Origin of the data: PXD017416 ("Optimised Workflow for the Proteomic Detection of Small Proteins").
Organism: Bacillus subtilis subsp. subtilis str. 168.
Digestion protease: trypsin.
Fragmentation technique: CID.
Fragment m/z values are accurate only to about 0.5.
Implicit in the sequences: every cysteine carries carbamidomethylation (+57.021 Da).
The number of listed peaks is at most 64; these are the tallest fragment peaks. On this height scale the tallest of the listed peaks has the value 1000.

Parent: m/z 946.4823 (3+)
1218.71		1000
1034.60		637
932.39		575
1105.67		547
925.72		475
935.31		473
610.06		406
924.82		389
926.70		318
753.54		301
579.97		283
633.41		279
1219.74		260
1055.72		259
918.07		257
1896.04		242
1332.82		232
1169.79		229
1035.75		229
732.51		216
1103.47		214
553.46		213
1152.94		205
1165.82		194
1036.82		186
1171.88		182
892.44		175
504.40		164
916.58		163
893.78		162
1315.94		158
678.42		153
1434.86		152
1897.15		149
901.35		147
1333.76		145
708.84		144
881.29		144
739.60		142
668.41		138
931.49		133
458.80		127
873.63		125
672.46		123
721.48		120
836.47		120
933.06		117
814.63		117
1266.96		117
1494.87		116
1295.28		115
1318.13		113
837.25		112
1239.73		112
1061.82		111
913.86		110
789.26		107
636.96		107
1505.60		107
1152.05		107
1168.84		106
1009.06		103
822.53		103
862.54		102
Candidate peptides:
- [+43.0058]-YSGARDELVAISEAYNIPLVETQAGK [0.80]
- something unlisted [0.20]
Neutral mass: 2836.425 Da
Fragment matches: 504.40 (y5), 553.46 (b10²⁺), 610.06 (b11²⁺), 633.41 (y6), 732.51 (y7), 753.54 (b14²⁺), 822.53 (b7), 893.78 (y17-H2O²⁺), 1034.60 (b9), 1035.75 (b9 13C), 1055.72 (y10), 1103.47 (b20²⁺), 1105.67 (b10), 1169.79 (y11), 1218.71 (b11), 1219.74 (b11 13C), 1318.13 (b24²⁺), 1332.82 (y12), 1333.76 (y12 13C), 1434.86 (b13), 1896.04 (b17), 1897.15 (b17 13C)